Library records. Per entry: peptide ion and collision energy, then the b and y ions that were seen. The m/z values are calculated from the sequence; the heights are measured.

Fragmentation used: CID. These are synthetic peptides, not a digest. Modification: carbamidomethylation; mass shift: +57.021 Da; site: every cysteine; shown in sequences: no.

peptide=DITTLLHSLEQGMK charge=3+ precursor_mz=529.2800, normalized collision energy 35
147.113 1 y(1)+
168.091 1 y(3)++
229.118 60 b(2)+
232.120 1 y(4)++
278.153 1 y(2)+
296.642 1 y(5)++
330.166 11 b(3)+
335.175 2 y(3)+
353.184 1 y(6)++
396.700 2 y(7)++
397.724 4 b(7)++
431.214 5 b(4)+
441.240 4 b(8)++
463.233 4 y(4)+
465.229 16 y(8)++
497.782 6 b(9)++
521.771 30 y(9)++
544.298 7 b(5)+
562.303 3 b(10)++
578.313 24 y(10)++
592.276 17 y(5)+
626.333 3 b(11)++
628.837 55 y(11)++
654.843 2 b(12)++
657.382 4 b(6)+
679.361 999 y(12)++
705.360 3 y(6)+
720.364 3 b(13)++
735.903 1 y(13)++
792.392 11 y(7)+
794.441 2 b(7)+
881.473 1 b(8)+
929.451 1 y(8)+
994.557 1 b(9)+
1042.535 1 y(9)+
1251.658 1 b(11)+

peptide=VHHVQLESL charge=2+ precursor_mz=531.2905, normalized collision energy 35
219.134 280 y(2)+
237.135 42 b(2)+
301.164 8 b(5)++
348.177 63 y(3)+
357.706 43 b(6)++
374.194 28 b(3)+
413.227 26 y(7)++
422.227 452 b(7)++
461.261 100 y(4)+
465.743 999 b(8)++
473.262 152 b(4)+
481.756 19 y(8)++
589.319 76 y(5)+
601.320 248 b(5)+
688.388 18 y(6)+
714.405 247 b(6)+
825.446 49 y(7)+
843.447 545 b(7)+
930.479 41 b(8)+
962.505 4 y(8)+

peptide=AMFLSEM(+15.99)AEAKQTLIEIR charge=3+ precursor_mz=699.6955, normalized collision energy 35
203.085 19 b(2)+
209.126 1 y(3)++
288.203 57 y(2)+
322.211 8 y(5)++
350.153 122 b(3)+
417.246 81 y(3)+
436.764 18 y(7)++
463.237 73 b(4)+
500.811 74 y(8)++
530.330 281 y(4)+
536.330 114 y(9)++
550.269 38 b(5)+
600.851 41 y(10)++
613.283 49 b(11)++
636.370 73 y(11)++
643.414 213 y(5)+
677.312 132 b(12)++
679.312 44 b(6)+
709.887 64 y(12)++
727.836 142 b(13)++
744.461 104 y(6)+
774.409 169 y(13)++
784.378 160 b(14)++
817.925 676 y(14)++
826.347 20 b(7)+
840.920 46 b(15)++
872.520 76 y(7)+
874.467 266 y(15)++
897.384 26 b(8)+
948.001 999 y(16)++
1000.615 12 y(8)+
1013.521 15 y(17)++
1026.427 44 b(9)+
1071.652 2 y(9)+
1097.464 77 b(10)+
1225.559 23 b(11)+
1271.732 1 y(11)+
1353.618 5 b(12)+
1418.767 1 y(12)+
1567.750 2 b(14)+

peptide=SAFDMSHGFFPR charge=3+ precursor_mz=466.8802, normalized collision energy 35
159.076 62 b(2)+
175.119 2 y(1)+
210.124 1 y(3)++
272.172 4 y(2)+
306.145 14 b(3)+
312.169 1 y(5)++
380.698 6 y(6)++
388.655 7 b(7)++
417.166 2 b(8)++
419.240 9 y(3)+
421.172 9 b(4)+
424.214 24 y(7)++
489.734 36 y(8)++
490.700 11 b(9)++
547.248 133 y(9)++
552.212 3 b(5)+
564.234 2 b(10)++
566.309 3 y(4)+
612.761 3 b(11)++
620.782 999 y(10)++
623.330 15 y(5)+
639.244 2 b(6)+
656.301 21 y(11)++
760.389 1 y(6)+
776.303 1 b(7)+
833.325 1 b(8)+
847.421 1 y(7)+
978.461 1 y(8)+
980.393 1 b(9)+
1127.462 1 b(10)+

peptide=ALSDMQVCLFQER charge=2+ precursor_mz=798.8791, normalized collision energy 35
272.160 6 b(3)+
304.162 74 y(2)+
387.187 33 b(4)+
432.220 288 y(3)+
476.239 2 y(7)++
518.228 85 b(5)+
540.269 12 y(8)++
579.289 380 y(4)+
605.789 31 y(9)++
646.286 139 b(6)+
663.302 18 y(10)++
692.373 215 y(5)+
706.818 183 y(11)++
745.355 447 b(7)+
763.361 25 y(12)++
852.403 999 y(6)+
905.386 103 b(8)+
951.472 455 y(7)+
1018.470 186 b(9)+
1079.530 277 y(8)+
1165.538 206 b(10)+
1210.571 69 y(9)+
1293.597 88 b(11)+
1325.598 43 y(10)+
1412.630 46 y(11)+
1422.639 53 b(12)+

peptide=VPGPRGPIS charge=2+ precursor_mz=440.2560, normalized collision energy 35
197.128 28 b(2)+
219.134 5 y(2)+
254.150 7 b(3)+
254.156 7 b(5)++
265.158 1 y(5)++
282.666 1 b(6)++
316.187 2 y(3)+
331.193 32 b(7)++
342.195 37 y(7)++
351.203 1 b(4)+
373.208 6 y(4)+
387.735 271 b(8)++
390.722 999 y(8)++
507.304 7 b(5)+
529.309 3 y(5)+
564.325 5 b(6)+
626.362 20 y(6)+
661.378 17 b(7)+
683.383 147 y(7)+
774.462 38 b(8)+
780.436 37 y(8)+